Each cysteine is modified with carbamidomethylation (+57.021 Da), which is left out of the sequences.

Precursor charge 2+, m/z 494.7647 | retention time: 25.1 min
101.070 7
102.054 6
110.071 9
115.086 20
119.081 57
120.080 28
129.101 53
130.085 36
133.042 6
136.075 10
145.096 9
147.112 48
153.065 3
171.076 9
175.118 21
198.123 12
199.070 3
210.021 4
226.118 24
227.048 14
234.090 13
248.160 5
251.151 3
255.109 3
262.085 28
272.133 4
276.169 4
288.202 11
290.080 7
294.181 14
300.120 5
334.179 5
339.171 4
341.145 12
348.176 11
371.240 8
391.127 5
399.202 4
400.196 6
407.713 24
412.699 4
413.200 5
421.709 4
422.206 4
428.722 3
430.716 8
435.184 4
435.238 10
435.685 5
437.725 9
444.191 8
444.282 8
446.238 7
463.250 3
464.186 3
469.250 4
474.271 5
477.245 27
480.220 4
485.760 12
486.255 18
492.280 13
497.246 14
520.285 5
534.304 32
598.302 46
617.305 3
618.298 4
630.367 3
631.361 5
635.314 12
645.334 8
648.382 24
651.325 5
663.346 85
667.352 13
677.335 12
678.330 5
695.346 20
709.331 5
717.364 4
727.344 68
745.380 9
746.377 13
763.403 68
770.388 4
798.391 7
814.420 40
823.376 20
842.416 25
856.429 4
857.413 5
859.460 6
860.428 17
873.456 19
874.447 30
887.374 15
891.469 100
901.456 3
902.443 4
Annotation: 147.11 (y1) | 294.18 (y2) | 492.28 (y4) | 648.38 (y5) | 763.40 (y6) | 891.47 (y7) | 446.24 (y7²⁺) | 226.12 (b2) | 341.15 (b3) | 497.25 (b4) | 695.35 (b6) | 348.18 (b6²⁺) | 842.42 (b7) | 421.71 (b7²⁺) | 129.10 (y1-H2O) | 130.09 (y1-NH3) | 276.17 (y2-H2O) | 474.27 (y4-H2O) | 630.37 (y5-H2O) | 631.36 (y5-NH3) | 746.38 (y6-NH3) | 873.46 (y7-H2O) | 874.45 (y7-NH3) | 437.73 (y7-NH3²⁺) | 480.22 (b4-NH3) | 677.34 (b6-H2O) | 339.17 (b6-H2O²⁺) | 413.20 (b7-NH3²⁺) | 198.12 (a2) | 469.25 (a4) | 667.35 (a6) | 814.42 (a7) | 485.76 (prec-H2O²⁺) | 486.26 (prec-NH3²⁺) | 272.13 (internal-DR) | 400.20 (internal-QDR) | 101.07 (Q immonium) | 120.08 (F immonium) | 422.21 (b7²⁺+i)
ID: PQDRPTFK
P(correct): 99%
Chemical formula: C44H69N13O13; Theoretical neutral mass: 987.5138 Da; Precursor mass error: +1.1 ppm; Explained intensity: 49%; Bond coverage: 6 of 7; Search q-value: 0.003; Observed mass: 987.515 Da; Stretches of unproven order: P5-T6

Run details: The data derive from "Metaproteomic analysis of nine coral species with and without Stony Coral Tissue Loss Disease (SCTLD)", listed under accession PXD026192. Conditions of this sample: organism: Meandrina meandrites; material: coral nubbin (tissue with skeleton). enzyme=trypsin. For these measurements the instrument was Orbitrap Fusion Lumos.